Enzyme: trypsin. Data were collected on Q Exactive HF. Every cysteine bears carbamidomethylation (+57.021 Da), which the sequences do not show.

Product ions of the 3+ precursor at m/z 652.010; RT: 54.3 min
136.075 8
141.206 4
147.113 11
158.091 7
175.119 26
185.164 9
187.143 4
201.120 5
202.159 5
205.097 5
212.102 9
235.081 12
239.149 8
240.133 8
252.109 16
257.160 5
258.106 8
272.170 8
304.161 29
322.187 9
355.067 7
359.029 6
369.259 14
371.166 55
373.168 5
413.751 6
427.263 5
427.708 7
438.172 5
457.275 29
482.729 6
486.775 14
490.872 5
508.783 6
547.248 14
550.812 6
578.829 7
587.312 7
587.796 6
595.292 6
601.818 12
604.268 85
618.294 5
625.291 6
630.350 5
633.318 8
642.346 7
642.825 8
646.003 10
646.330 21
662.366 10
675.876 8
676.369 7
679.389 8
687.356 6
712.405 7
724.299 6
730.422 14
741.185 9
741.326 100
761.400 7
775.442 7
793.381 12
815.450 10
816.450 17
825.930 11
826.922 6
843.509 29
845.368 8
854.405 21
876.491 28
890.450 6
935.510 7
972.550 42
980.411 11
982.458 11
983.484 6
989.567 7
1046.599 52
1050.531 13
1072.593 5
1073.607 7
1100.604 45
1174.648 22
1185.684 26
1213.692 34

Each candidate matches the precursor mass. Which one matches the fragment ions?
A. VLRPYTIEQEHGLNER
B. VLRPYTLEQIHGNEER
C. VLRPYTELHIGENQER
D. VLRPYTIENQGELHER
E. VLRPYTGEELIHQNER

B, which is VLRPYTLEQIHGNEER. Matching b and y ions: 15 for A, 22 for B, 10 for C, 11 for D and 7 for E.

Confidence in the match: 99%
What each peak is: {"136.08": "immonium Y", "158.09": "y1-17", "175.12": "y1", "185.16": "a2", "258.11": "int(EQ)", "304.16": "y2", "369.26": "b3", "371.17": "y6(2+)", "427.71": "y7(2+)", "438.17": "int(HGNE)", "482.73": "y8-18(2+)", "486.78": "b8(2+)", "547.25": "y4", "550.81": "b9(2+)", "604.27": "y5", "646.00": "prec-18(3+)", "646.33": "prec-17(3+)", "675.88": "b11(2+)", "712.41": "b6-18", "724.30": "y6-17", "730.42": "b6", "741.33": "y6", "761.40": "b13(2+)", "793.38": "y13(2+)", "825.93": "b14(2+)", "843.51": "b7", "854.41": "y7", "890.45": "b15(2+)", "972.55": "b8", "982.46": "y8", "1100.60": "b9", "1213.69": "b10"}